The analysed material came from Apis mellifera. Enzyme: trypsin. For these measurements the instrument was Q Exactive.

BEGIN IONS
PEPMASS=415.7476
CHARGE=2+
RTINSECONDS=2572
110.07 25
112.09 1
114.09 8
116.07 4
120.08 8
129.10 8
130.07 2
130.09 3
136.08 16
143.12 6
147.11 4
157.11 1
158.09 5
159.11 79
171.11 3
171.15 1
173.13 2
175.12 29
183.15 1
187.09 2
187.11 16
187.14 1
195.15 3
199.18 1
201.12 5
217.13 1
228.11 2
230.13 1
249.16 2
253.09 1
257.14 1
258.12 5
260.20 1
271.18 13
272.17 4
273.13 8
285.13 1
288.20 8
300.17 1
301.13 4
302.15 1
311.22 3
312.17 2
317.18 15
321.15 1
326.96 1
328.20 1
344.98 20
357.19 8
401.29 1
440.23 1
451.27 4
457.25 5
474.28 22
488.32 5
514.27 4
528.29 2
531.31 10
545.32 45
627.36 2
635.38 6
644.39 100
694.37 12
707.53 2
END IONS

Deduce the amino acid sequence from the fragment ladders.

Charge 2+ and m/z 415.7476 put the neutral mass of the precursor at 829.481 Da.

We read the y series from the C-terminus, starting from water plus a proton (19.018):
y1 175.12: +156.10 = R
y2 288.20: +113.08 = L/I
y3 474.28: +186.08 = W
y4 545.32: +71.04 = A
y5 644.39: +99.07 = V
From: last y ion; to: whole peptide (MH+); difference: 186.10 = a gap that could be W, or S + V

Combined: [186.10]VAWLR. These steps give only the mass of each gap. Mass does not tell L from I, so L stands for either.

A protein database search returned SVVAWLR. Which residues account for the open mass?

186.10: SV, 186.100 by calculation
Whole peptide: calculated 829.481 Da, measured 829.481.

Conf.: 99%
Annotation: 644.39 -> y5 | 159.11 -> a2 | 545.32 -> y4 | 175.12 -> y1 | 474.28 -> y3 | 187.11 -> b2 | 271.18 -> y2-17 | 288.20 -> y2 | 357.19 -> internal VAW | 143.12 -> internal VA-28 | 258.12 -> internal AW | 457.25 -> y3-17 | 158.09 -> y1-17 | 272.17 -> internal WL-28 | 171.11 -> internal VA | 627.36 -> y5-17 | 528.29 -> y4-17 | 157.11 -> y1-18 | 230.13 -> internal AW-28 | 300.17 -> internal WL | 112.09 -> immonium R-17